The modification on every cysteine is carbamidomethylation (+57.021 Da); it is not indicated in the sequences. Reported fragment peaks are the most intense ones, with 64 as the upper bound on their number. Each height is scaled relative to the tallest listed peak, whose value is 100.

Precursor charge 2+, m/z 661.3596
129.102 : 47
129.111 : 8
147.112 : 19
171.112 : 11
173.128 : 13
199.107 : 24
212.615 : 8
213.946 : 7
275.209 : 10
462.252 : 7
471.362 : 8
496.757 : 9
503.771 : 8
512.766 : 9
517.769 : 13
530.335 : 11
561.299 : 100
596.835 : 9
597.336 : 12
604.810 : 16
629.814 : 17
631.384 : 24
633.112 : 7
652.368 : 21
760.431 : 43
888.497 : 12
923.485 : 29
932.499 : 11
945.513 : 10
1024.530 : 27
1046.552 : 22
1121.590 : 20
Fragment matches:
147.112 → y1
530.335 → y4
631.384 → y5
760.431 → y6
923.485 → y7
462.252 → y7 2+
1024.530 → y8
512.766 → y8 2+
1121.590 → y9
561.299 → y9 2+
604.810 → y10 2+
129.102 → y1-H2O
503.771 → y8-H2O 2+
173.128 → a2
171.112 → PT-CO internal
199.107 → PT internal
129.111 → immonium R
Call: LSPTYETINRK
Probability correct: 99%
Close rivals: none close
Backbone bonds with an ion: 8 of 10; Protein match: RNase H type-1 domain-containing protein (BATR1942_08835, A0ABM5LY99); Protein positions: 183-193; Precursor neutral mass: 1320.705 Da; Stretches of unproven order: I8-R10

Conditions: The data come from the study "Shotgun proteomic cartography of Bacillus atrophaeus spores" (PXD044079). The origin of the sample is Bacillus atrophaeus ATCC 9372. Digestion was done with trypsin. Mass spectrometer: Q Exactive HF.